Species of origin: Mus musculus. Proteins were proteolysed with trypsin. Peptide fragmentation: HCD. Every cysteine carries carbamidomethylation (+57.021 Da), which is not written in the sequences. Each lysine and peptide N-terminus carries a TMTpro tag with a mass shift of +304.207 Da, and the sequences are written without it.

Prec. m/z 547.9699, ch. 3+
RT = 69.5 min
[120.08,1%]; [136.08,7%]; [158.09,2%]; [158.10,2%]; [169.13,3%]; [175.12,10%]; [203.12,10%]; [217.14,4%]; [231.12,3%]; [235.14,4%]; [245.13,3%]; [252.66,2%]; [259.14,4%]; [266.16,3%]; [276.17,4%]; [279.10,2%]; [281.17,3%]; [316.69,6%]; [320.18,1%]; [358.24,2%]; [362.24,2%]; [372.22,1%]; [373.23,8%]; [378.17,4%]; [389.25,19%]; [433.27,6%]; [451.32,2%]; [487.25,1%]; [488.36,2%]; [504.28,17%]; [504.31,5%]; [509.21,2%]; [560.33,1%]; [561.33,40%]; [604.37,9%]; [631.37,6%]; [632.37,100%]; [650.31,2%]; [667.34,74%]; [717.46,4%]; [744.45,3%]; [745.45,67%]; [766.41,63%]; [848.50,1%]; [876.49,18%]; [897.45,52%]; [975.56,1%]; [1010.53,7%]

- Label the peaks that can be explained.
  175.12 → y1+ +R
276.17 → y2+ +T
389.25 → y3+ +I
504.28 → y4+ +D
667.34 → y5+ +Y
766.41 → y6+ +V
897.45 → y7+ +M
1010.53 → y8+ +L
362.24 → b1+ +G
433.27 → b2+ +A
504.31 → b3+ +A
561.33 → b4+ +G
632.37 → b5+ +A
745.45 → b6+ +L
876.49 → b7+ +M
975.56 → b8+ +V
158.09 → y1-NH3+
259.14 → y2-NH3+
372.22 → y3-NH3+
487.25 → y4-NH3+
650.31 → y5-NH3+
604.37 → a5+
717.46 → a6+
848.50 → a7+
203.12 → internal MV-CO
217.14 → internal LM-CO
231.12 → internal MV
245.13 → internal LM
279.10 → internal YD
378.17 → internal VYD
509.21 → internal MVYD
136.08 → Imm-Y

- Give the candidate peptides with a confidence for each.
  {"GAAGALMVYDITR": "99%"}

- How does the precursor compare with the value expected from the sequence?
  Calculation gives m/z 547.9700, hence an error of -0.1 ppm.

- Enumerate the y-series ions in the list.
  y1, y2, y3, y4, y5, y6, y7 and y8.